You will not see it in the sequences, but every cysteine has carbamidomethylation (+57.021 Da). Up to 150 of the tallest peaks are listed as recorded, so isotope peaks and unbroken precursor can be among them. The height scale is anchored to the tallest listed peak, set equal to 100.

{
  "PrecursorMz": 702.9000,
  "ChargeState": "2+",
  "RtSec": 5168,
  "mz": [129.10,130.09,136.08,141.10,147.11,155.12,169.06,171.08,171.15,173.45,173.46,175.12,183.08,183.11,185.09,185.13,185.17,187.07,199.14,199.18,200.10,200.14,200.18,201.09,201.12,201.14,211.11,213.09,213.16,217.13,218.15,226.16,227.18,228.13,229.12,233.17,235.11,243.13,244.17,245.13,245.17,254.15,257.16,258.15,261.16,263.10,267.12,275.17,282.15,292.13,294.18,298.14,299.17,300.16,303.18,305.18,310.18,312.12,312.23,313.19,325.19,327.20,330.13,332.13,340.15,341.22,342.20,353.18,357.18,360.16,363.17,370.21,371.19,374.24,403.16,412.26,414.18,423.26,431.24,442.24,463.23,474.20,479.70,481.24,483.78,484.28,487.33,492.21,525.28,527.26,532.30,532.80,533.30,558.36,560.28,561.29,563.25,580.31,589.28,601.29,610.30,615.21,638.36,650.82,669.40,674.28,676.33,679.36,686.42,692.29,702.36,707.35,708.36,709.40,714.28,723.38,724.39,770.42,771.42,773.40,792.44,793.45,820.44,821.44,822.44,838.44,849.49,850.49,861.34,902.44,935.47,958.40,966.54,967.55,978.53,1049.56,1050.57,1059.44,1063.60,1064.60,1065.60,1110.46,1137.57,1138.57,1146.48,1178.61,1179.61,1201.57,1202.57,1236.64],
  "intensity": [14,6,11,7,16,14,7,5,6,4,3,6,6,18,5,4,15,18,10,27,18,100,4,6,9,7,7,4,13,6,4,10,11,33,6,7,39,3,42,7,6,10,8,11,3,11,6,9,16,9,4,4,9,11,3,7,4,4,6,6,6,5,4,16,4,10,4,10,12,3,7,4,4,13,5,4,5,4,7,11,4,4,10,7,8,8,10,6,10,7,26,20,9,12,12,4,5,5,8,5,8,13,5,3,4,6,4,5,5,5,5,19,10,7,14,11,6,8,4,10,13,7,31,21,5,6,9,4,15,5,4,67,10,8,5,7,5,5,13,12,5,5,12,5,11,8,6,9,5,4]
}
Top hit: LLDPPVHEFLPK
Certainty: very strong, 99%
Other contenders: -
Formula: C68H105N15O17
Share of listed intensity explained: 19%
Bond coverage: 6 of 11
Species: Fusobacterium nucleatum
Ions assigned:
y1	147.11
y2	244.17
y6	770.42
y8	966.54
y8²⁺	483.78
y9	1063.60
y9²⁺	532.30
b2	227.18
b3	342.20
y1-H2O	129.10
y1-NH3	130.09
y2-H2O	226.16
b8-H2O²⁺	442.24
a2	199.18
a2 iso1	200.18
y2 iso1	245.17
y8²⁺ iso1	484.28
y9²⁺ iso1	532.80
y9²⁺ iso2	533.30
y6 iso1	771.42
y8 iso1	967.55
y9 iso1	1064.60
y9 iso2	1065.60
Apparently also in the isolation window: NIEAEYQALVQK [z=2] - b2 228.13, y2 275.17, b3 357.18, y3 374.24, y4 487.33, y5 558.36, y6 686.42, y7 849.49, y8 978.53, y9 1049.56, y10 1178.61

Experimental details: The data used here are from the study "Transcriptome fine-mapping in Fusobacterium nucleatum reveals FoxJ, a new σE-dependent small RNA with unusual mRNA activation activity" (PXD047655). Biological source: Fusobacterium nucleatum subsp. nucleatum ATCC 23726. The enzyme used for digestion was trypsin. Fragmentation by HCD; spectra measured on Orbitrap Fusion.